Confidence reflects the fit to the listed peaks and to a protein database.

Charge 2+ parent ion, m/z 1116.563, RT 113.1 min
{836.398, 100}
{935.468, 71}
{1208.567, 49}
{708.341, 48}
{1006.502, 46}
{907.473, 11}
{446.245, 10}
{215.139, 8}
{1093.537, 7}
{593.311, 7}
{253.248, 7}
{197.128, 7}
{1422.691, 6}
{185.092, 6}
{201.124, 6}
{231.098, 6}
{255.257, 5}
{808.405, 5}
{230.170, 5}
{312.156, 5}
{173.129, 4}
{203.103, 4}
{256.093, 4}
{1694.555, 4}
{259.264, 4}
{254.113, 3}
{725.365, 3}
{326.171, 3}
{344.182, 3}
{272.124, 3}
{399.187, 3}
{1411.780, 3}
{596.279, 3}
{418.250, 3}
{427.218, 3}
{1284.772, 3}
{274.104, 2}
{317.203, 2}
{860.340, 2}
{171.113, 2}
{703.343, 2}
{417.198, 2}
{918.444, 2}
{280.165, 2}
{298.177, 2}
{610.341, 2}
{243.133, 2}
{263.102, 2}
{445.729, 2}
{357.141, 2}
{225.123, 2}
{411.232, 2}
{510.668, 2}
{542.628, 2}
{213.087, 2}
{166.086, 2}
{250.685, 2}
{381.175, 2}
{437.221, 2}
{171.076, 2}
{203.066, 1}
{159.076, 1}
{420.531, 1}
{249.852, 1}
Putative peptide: (tmt)-SEFDQVASDITELTTSLF
Est. probability: 99%
Mods: a TMT 6/10/11-plex tag on the N-terminus; Backbone bonds with an ion: 11 of 17; Protein: H/ACA ribonucleoprotein complex subunit 2 (KIW84_041514, A0A9D5AS49); Position in protein: 140-157; Observed mass: 2231.111 Da; Order not fixed by the main ion series: I10-T11, E12-L17
Fragment assignments: 836.40 is b5; 935.47 is b6; 1208.57 is b9; 708.34 is b4; 1006.50 is b7; 907.47 is a6; 446.25 is b2; 215.14 is int IT; 1093.54 is b8; 593.31 is b3; 197.13 is int IT-H2O; 1422.69 is b11; 185.09 is int TT-H2O; 201.12 is int SL; 231.10 is int TE; 808.41 is a5; 230.17 is whole tag; 173.13 is int SL-CO; 203.10 is int TT; 256.09 is int ASD-H2O; 326.17 is int ITE-H2O; 344.18 is int ITE; 418.25 is a2; 274.10 is int ASD; 317.20 is b1; 171.11 is int VA; 417.20 is int SDIT; 918.44 is b6-NH3; 243.13 is int EL; 263.10 is int FD; 225.12 is int EL-H2O; 213.09 is int TE-H2O; 166.09 is y1; 203.07 is int SD; 159.08 is int AS

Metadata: Sample from Lathyrus oleraceus subsp. oleraceus. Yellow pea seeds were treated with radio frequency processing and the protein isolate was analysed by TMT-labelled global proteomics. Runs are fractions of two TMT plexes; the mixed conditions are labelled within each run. Recorded for this sample: material: seed protein isolate. The protease here was trypsin. Mass spectrometer: Q Exactive.